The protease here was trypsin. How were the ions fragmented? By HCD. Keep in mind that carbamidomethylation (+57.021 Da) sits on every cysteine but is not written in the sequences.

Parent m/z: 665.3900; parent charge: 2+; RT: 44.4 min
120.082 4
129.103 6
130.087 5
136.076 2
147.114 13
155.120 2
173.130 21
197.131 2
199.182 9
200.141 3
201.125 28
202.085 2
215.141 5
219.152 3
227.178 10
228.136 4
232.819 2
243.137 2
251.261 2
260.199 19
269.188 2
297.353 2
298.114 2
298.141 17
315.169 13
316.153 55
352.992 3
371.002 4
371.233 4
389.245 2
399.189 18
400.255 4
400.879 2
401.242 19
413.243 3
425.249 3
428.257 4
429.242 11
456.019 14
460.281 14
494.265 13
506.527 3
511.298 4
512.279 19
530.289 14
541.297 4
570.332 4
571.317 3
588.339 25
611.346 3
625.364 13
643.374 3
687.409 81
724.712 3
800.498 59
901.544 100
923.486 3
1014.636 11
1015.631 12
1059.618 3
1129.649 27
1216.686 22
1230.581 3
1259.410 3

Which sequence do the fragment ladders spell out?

The neutral mass is 1328.765 Da for the 2+ precursor at m/z 665.3900.

y ions, from the C-terminus, starting at water plus a proton (19.018):
y1 147.114: +128.096 = K
y2 260.199: +113.085 = L/I
y3 389.245: +129.046 = E
y4 460.281: +71.036 = A
y5 588.339: +128.058 = Q
y6 687.409: +99.070 = V
y7 800.498: +113.089 = L/I
y8 901.544: +101.046 = T
y9 1014.636: +113.092 = L/I
y10 1129.649: +115.013 = a mass that would fit D
y11 1216.686: +87.037 = S
From the last y ion to the intact peptide (MH+): 113.09 = L/I

b ladder from the N-terminus, baseline proton = 1.007:
b2 201.125: +200.118 = tentatively L/I + S, or T + V, order unknown
b3 316.153: +115.028 = a mass that would fit D
b4 429.242: +113.089 = L/I
b5 530.289: +101.047 = T
b6 643.374: +113.085 = L/I

Together the steps give LS[gap 115.028]LTLVQAELK, with each open stretch written as its mass. I and L are not distinguished.

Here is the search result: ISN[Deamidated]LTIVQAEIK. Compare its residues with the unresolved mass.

115.028: N[Deamidated], 115.027 by calculation
The whole peptide comes to 1328.755 Da, against 1328.765 measured.

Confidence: 99%
Peak assignments:
* 129.103 = y1-H2O
* 130.087 = y1-NH3
* 147.114 = y1
* 173.130 = a2
* 197.131 = LT-H2O internal
* 200.141 = VQ-CO internal
* 201.125 = b2
* 215.141 = LT internal
* 228.136 = VQ internal
* 243.137 = EI internal
* 260.199 = y2
* 298.141 = b3-H2O
* 316.153 = b3
* 371.233 = y3-H2O
* 389.245 = y3
* 401.242 = a4
* 429.242 = b4
* 460.281 = y4
* 512.279 = b5-H2O
* 530.289 = b5
* 570.332 = y5-H2O
* 571.317 = y5-NH3
* 588.339 = y5
* 625.364 = b6-H2O
* 643.374 = b6
* 687.409 = y6
* 800.498 = y7
* 901.544 = y8
* 1014.636 = y9
* 1015.631 = y9 13C
* 1129.649 = y10
* 1216.686 = y11